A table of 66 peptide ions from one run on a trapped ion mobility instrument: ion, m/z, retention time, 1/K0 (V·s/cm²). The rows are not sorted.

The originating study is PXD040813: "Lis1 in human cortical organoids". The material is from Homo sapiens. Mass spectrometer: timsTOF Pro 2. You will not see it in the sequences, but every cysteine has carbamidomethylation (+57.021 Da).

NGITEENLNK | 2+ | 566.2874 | 15.4 min | 0.834
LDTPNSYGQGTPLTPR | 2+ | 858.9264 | 40.6 min | 1.027
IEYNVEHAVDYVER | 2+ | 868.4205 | 47.0 min | 1.064
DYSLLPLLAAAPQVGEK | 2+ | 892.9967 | 85.4 min | 1.061
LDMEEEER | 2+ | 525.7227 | 16.8 min | 0.828
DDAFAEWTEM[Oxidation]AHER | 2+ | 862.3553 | 47.1 min | 1.049
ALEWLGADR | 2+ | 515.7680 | 46.1 min | 0.827
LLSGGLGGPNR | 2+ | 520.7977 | 26.1 min | 0.810
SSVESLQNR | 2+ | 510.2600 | 10.1 min | 0.822
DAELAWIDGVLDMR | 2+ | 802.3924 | 93.0 min | 1.007
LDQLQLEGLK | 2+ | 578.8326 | 47.2 min | 0.886
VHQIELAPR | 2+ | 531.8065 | 17.9 min | 0.866
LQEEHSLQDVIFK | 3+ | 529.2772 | 48.1 min | 0.742
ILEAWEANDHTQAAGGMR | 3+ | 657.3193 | 38.6 min | 0.842
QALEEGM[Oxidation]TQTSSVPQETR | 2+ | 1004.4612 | 61.7 min | 1.161
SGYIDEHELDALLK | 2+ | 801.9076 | 62.1 min | 1.042
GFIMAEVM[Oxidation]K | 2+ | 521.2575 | 39.6 min | 0.813
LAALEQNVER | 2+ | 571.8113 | 25.5 min | 0.841
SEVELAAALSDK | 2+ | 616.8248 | 44.4 min | 0.913
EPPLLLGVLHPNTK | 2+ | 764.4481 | 58.6 min | 1.076
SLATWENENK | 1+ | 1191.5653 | 23.8 min | 1.453
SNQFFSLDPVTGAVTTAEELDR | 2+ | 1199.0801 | 85.6 min | 1.207
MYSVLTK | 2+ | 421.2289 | 25.6 min | 0.741
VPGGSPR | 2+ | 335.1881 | 3.0 min | 0.678
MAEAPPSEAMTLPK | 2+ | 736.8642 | 42.4 min | 0.973
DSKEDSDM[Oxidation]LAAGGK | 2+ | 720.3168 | 8.1 min | 0.926
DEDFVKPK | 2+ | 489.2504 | 12.5 min | 0.816
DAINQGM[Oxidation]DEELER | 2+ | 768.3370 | 26.3 min | 0.965
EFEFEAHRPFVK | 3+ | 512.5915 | 38.4 min | 0.769
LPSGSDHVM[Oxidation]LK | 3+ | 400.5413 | 17.3 min | 0.719
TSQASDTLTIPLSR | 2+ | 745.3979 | 47.5 min | 0.971
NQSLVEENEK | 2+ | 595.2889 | 10.9 min | 0.875
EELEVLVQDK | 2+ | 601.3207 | 43.0 min | 0.886
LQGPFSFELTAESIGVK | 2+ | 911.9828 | 75.9 min | 1.075
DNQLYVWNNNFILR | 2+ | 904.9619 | 76.0 min | 1.074
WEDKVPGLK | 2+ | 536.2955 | 31.0 min | 0.838
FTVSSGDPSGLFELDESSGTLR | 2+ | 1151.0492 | 70.1 min | 1.186
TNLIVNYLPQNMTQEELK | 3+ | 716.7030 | 67.8 min | 0.839
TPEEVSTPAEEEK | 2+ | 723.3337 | 17.5 min | 0.942
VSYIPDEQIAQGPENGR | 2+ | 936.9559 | 45.2 min | 1.056
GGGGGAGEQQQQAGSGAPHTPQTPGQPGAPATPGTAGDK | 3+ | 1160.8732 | 25.6 min | 1.020
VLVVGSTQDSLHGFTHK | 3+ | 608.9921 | 37.5 min | 0.862
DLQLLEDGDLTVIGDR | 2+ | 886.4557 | 75.2 min | 1.066
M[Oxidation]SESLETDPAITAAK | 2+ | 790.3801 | 34.5 min | 0.988
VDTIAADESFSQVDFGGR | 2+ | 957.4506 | 57.5 min | 1.085
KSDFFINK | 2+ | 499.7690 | 21.3 min | 0.806
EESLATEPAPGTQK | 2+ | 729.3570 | 20.1 min | 0.940
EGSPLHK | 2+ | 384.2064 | 1.6 min | 0.697
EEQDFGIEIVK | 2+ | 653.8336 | 52.4 min | 0.932
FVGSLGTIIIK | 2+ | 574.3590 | 59.6 min | 0.882
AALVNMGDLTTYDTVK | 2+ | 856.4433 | 60.2 min | 1.048
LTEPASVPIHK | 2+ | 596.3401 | 23.9 min | 0.901
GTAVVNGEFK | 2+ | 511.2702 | 20.4 min | 0.810
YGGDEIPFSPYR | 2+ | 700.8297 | 52.4 min | 0.925
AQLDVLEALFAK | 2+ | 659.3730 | 83.2 min | 0.927
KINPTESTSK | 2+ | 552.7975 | 3.8 min | 0.829
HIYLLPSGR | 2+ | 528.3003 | 33.0 min | 0.836
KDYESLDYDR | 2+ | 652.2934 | 20.2 min | 0.905
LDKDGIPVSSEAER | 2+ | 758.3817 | 23.1 min | 0.960
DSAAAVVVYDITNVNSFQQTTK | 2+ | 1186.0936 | 74.1 min | 1.227
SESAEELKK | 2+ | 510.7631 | 3.9 min | 0.828
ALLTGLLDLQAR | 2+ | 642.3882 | 71.9 min | 0.931
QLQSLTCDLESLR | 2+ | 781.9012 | 58.9 min | 1.002
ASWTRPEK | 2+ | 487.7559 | 7.1 min | 0.789
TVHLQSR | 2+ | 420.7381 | 3.8 min | 0.773
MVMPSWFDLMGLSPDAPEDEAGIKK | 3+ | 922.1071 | 90.9 min | 0.947